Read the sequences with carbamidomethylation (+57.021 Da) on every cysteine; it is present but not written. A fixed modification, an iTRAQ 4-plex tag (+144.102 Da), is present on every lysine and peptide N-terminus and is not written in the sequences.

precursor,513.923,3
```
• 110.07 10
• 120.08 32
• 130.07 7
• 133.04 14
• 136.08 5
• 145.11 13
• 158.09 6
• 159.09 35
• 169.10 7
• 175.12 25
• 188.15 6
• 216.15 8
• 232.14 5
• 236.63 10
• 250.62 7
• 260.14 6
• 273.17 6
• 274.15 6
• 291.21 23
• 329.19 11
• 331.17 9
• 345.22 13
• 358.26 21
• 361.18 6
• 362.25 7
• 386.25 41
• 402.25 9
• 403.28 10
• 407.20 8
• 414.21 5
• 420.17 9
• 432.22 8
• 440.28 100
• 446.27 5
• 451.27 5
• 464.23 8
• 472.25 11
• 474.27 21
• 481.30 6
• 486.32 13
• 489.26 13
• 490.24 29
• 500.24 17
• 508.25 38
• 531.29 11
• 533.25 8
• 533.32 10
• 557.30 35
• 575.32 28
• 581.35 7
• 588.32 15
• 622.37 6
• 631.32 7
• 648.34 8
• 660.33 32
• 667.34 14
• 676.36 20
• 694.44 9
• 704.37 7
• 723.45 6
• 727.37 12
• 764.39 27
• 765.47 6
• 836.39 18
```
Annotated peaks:
y1 175.12
y2 232.14
y3 345.22
y4 474.27
y5 575.32
y6 676.36
y7 836.39
b1 260.14
b2 407.20
b3 508.25
b5 704.37
y1-NH3 158.09
y5-H2O 557.30
b3-H2O 490.24
imm(F) 120.08
imm(C(cam)) 133.04
whole tag 145.11
Candidate sequences:
  DFTPVCTTELGR (99%)
Modified residues: only the fixed ones | Theoretical neutral mass: 1538.7521 Da | Bond coverage: 10 of 11 | Stretches of unproven order: P4-V5

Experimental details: organism=Mus musculus. Experimental condition: material: sperm; itraq mix: Cmtm4 knockout and wild type. Cleavage enzyme: trypsin. The mass spectrometer was Q Exactive.